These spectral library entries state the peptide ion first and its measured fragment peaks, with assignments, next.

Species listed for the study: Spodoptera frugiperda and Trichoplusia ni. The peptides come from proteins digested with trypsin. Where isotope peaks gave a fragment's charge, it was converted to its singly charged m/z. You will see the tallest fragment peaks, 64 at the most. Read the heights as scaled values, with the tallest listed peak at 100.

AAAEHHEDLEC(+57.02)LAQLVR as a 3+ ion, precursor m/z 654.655
[120.0807,5]
[133.0431,7] = Imm-C(cam)
[136.0759,10]
[143.0816,10] = b2
[147.1120,5]
[147.9695,5]
[151.8052,4]
[154.8967,5]
[157.1336,11]
[162.5336,6]
[162.8192,6]
[175.1191,19] = y1
[214.6722,5]
[241.3842,5]
[249.1618,7]
[357.0723,9]
[387.2710,7] = y3
[473.7245,10]
[475.2099,6]
[487.7198,10] = b9++
[488.2292,18]
[515.3317,27] = y4
[552.2431,11] = b10++
[586.3668,100] = y5
[612.3799,6]
[617.2759,9] = b6
[632.7623,8]
[633.2520,9]
[699.4522,38] = y6
[751.3720,8]
[790.3046,6]
[859.4824,46] = y7
[861.3514,87] = b8
[910.4332,7] = y15++
[988.5195,10] = y8
[1031.5693,10]
[1032.5576,6]
[1082.5762,9]
[1103.4844,17] = b10
[1301.0907,7]
How sure: 99%